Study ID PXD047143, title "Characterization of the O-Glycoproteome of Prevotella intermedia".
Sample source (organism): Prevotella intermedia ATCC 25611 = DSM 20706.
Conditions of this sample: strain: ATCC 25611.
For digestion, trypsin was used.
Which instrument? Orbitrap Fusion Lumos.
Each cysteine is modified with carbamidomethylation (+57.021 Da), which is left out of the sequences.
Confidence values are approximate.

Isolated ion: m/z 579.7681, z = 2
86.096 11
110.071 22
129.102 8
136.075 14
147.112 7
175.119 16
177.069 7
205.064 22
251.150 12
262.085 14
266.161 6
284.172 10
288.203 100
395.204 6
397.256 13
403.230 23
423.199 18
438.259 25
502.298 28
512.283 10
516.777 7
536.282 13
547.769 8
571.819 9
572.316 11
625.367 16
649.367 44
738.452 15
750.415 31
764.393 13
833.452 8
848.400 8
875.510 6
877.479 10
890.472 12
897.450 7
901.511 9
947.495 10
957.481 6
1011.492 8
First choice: M[+15.9949]GGM[+15.9949]TFVDLR
Assignment confidence: 99%
Explained intensity: 56%; Backbone bonds with an ion: 9 of 9; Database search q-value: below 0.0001; From protein: Aspartate--tRNA ligase (aspS, A0A2D3NFK7); Species: Prevotella intermedia
Fragment assignments:
175.12  y1
288.20  y2
403.23  y3
502.30  y4
649.37  y5
750.42  y6
897.45  y7
1011.49  y9
205.06  b2
262.09  b3
833.45  y7-CH4SO
890.47  y8-CH4SO
947.50  y9-CH4SO
177.07  a2
547.77  parent-CH4SO++
86.10  L/I immonium